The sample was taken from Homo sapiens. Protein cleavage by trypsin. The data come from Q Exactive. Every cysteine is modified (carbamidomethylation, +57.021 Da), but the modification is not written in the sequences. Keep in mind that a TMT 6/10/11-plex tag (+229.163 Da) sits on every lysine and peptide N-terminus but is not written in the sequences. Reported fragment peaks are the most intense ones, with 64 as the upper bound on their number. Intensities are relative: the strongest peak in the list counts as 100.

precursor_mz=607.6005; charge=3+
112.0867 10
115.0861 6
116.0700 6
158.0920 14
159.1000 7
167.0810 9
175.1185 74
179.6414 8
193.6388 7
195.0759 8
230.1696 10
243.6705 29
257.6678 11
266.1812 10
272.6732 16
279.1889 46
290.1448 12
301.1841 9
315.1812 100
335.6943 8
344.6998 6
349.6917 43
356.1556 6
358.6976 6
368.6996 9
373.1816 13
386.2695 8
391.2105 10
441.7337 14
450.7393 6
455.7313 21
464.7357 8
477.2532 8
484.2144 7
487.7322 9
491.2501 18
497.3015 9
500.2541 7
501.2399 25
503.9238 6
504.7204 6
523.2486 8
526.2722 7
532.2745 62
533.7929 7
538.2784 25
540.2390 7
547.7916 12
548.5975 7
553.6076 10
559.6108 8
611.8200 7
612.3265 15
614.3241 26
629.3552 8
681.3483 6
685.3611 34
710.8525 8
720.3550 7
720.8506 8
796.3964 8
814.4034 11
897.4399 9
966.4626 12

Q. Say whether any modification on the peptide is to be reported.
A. Yes, it is modified: phosphorylation on S4, oxidation on M5 and oxidation on M10.

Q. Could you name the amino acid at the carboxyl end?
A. Arginine, R.

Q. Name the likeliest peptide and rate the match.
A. RQDS[Phospho]M[Oxidation]EALQM[Oxidation]DR
Estimated probability: 0.99

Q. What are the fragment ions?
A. 175.1185 = y1, 290.1448 = y2, 386.2695 = b1, 193.6388 = b1²⁺, 257.6678 = b2²⁺, 629.3552 = b3, 315.1812 = b3²⁺, 158.0920 = y1-NH3, 373.1816 = y3-CH4SO, 501.2399 = y4-CH4SO, 614.3241 = y5-CH4SO, 685.3611 = y6-CH4SO, 814.4034 = y7-CH4SO, 497.3015 = b2-NH3, 612.3265 = b3-NH3, 349.6917 = b4-H3PO4²⁺, 487.7322 = b6-H3PO4²⁺, 523.2486 = b7-H3PO4²⁺, 112.0867 = imm(R-NH3), 230.1696 = cleaved tag

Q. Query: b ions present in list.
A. b1, b2 and b3.

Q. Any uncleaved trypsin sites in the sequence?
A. 1 altogether: after R1.

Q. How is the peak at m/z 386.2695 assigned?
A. Ion: b1. m/z: 386.2695. Corresponds to the first residue (R), charge 1+.

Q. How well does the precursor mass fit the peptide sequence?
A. Calculation gives m/z 607.6005, hence an error of 0.0 ppm.